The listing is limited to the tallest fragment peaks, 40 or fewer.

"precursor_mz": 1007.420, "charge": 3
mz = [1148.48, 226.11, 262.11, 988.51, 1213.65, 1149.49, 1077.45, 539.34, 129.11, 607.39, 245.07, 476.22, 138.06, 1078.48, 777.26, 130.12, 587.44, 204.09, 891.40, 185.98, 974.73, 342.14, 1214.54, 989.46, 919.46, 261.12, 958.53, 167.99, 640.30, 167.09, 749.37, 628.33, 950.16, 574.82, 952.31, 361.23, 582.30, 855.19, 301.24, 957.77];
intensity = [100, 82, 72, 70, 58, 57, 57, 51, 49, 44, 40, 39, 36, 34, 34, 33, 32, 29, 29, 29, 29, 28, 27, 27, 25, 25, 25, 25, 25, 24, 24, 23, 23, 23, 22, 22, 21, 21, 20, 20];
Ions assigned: no ion series assigned
Suggested sequence: no peptide assigned
Measured neutral mass: 3019.238 Da

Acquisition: Sample: Mus musculus. MS instrument: Orbitrap Fusion Lumos. Fragments were measured at unit resolution, so match them within 0.5 m/z.